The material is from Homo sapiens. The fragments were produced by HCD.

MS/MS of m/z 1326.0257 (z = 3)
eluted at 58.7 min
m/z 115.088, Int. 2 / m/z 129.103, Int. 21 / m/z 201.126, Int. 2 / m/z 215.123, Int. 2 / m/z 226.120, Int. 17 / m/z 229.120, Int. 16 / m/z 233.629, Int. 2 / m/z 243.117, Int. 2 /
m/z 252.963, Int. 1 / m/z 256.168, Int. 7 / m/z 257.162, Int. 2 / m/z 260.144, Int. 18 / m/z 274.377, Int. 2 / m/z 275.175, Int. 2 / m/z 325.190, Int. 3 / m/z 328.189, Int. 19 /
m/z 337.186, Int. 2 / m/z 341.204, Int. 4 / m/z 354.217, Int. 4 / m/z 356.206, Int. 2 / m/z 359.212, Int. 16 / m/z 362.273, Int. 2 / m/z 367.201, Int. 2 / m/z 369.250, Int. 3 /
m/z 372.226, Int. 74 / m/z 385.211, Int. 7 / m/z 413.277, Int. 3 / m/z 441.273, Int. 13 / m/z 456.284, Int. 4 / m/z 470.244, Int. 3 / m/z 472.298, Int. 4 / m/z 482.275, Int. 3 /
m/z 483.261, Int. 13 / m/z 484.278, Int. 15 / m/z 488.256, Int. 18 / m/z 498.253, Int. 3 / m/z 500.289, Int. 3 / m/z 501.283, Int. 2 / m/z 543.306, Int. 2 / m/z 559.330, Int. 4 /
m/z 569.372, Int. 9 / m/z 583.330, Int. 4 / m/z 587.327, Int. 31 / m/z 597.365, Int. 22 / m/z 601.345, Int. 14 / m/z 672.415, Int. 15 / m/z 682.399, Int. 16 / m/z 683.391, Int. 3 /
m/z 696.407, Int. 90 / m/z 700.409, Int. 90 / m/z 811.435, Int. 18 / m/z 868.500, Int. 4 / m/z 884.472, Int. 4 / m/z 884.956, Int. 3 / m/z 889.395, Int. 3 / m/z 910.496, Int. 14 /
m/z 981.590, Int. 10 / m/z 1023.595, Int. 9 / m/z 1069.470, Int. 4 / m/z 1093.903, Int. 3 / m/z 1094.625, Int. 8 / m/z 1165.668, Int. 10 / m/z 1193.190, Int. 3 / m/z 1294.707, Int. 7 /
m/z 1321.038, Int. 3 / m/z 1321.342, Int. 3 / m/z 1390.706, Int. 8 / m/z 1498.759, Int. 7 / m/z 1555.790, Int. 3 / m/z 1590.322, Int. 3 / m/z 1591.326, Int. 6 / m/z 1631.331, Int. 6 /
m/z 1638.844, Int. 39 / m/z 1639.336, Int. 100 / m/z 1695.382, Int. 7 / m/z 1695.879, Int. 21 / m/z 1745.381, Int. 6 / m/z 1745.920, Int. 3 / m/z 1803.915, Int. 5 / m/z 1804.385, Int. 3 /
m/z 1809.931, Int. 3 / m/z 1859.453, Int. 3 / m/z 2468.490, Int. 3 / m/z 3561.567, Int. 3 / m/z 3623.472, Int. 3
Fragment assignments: 275.175 is y2 +QK, 372.226 is y3 +P, 500.289 is y4 +Q, 696.407 is y6 +PV, 811.435 is y7 +D, 910.496 is y8 +V, 1023.595 is y9 +I, 1094.625 is y10 +A, 1165.668 is y11 +A, 583.330 is y11^2+, 1294.707 is y12 +E, 884.472 is y16^2+, 1590.322 is y28^2+, 1638.844 is y29^2+ +P, 1695.382 is y30^2+ +L, 260.144 is b2 +MK, 359.212 is b3 +V, 488.256 is b4 +E, 587.327 is b5 +V, 700.409 is b6 +L, 868.500 is b8 +PA, 981.590 is b9 +L, 884.956 is b15^2+, 129.103 is y1-18, 257.162 is y2-18, 354.217 is y3-18, 482.275 is y4-18, 483.261 is y4-17, 243.117 is b2-17, 341.204 is b3-18, 470.244 is b4-18, 682.399 is b6-18, 683.391 is b6-17, 559.330 is a5, 672.415 is a6, 201.126 is internal VE-28, 226.120 is internal QP, 229.120 is internal VE, 256.168 is internal AAI, 325.190 is internal PVQ, 328.189 is internal VEV, 385.211 is internal EAAI, 441.273 is internal VEVL, 456.284 is internal KVEV, 1639.336 is y29^2+ isotope, 1695.879 is y30^2+ isotope
Peptide matches: {"MKVEVLPALTDNYMYLVIDDETKEAAIVDPVQPQK": 0.99}
Modifications: none
Chemical formula: C178H287N41O57S2
Error: +7.3 ppm
Share of listed intensity explained: 82%
Source protein: Hydroxyacylglutathione hydrolase, mitochondrial (HAGH, Q16775)
Protein positions: 49-83
Organism: Homo sapiens
Observed mass: 3975.055 Da
Residues whose order the peaks leave open: M1-K2, T10-Y15, L16-D19, D20-K23, P30-V31, Q34-K35